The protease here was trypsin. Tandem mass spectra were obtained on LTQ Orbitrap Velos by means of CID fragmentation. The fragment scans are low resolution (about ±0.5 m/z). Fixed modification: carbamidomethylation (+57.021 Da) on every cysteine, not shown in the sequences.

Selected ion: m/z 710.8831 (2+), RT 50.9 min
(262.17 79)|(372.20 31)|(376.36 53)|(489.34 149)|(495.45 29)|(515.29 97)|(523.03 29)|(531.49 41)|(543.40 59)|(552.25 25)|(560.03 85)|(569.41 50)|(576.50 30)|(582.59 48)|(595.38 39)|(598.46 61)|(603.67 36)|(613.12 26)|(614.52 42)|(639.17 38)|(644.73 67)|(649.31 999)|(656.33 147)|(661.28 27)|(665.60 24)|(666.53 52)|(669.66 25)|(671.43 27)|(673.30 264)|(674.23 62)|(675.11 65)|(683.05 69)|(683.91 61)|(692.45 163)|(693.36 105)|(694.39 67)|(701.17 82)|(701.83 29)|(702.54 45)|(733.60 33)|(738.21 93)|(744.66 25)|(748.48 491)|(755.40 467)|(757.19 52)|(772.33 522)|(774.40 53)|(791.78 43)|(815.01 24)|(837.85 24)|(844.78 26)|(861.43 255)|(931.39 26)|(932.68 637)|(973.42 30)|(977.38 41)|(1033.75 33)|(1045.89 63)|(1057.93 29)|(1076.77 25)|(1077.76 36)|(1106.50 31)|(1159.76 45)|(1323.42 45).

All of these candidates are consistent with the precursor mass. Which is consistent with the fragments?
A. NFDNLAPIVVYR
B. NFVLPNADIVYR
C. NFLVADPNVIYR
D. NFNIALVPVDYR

D

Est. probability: 99%
Assigned peaks: 649.31 [y5], 932.68 [y8], 772.33 [b7], 748.48 [y6], 755.40 [b7-NH3], 673.30 [b6], 861.43 [y7], 489.34 [b4], 656.33 [b6-NH3], 560.03 [b5], 262.17 [b2], 674.23 [b6 M+1], 543.40 [b5-NH3], 376.36 [b3], 1159.76 [y10], 552.25 [y4]